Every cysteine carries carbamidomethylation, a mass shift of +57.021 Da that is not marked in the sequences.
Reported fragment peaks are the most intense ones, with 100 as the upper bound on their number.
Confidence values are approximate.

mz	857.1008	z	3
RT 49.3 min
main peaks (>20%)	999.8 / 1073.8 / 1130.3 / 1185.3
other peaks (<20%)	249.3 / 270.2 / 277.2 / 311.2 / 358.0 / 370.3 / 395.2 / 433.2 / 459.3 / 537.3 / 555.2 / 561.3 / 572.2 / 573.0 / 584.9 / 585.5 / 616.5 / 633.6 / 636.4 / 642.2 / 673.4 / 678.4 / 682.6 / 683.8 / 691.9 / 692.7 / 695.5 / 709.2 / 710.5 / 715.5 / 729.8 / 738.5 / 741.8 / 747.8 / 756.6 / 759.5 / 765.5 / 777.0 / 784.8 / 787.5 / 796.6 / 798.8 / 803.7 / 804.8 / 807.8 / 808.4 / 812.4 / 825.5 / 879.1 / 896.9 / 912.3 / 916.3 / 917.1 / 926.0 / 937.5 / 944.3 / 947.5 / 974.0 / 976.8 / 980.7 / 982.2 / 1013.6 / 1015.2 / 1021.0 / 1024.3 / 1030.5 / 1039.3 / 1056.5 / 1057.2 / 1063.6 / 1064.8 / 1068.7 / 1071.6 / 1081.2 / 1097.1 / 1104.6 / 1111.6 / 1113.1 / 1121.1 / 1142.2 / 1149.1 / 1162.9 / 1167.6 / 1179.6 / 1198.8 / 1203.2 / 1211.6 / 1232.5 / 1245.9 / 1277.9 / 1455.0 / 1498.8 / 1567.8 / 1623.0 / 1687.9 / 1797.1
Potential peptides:
1. VTSGLNPSIQKASNYRN[+0.9840]NTVLYE (prob. 35%)
2. VTSGLNPSIQKASN[+0.9840]YRNNTVLYE (prob. 25%)
3. VTSGLNPSIQKASNYRNN[+0.9840]TVLYE (prob. 20%)
4. VTSGLNPSIQ[+0.9840]KASNYRNNTVLYE (prob. 10%)
Peak assignments, assuming the first: b3-H2O+ 270.2, y2+ 311.2, b6+ 572.2, y17++ 999.8, b19++ 1024.3, y18++ 1056.5, b20++ 1073.8, y19++ 1113.1, b21++ 1130.3, y21++ 1185.3, b22++ 1211.6

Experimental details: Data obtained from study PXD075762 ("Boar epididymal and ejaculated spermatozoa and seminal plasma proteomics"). Sample organism: Sus scrofa domesticus. Proteins were cut into peptides with trypsin. Precursors were fragmented using CID; instrument: LTQ Orbitrap Velos. MS2 resolution: low (0.5 m/z tolerance).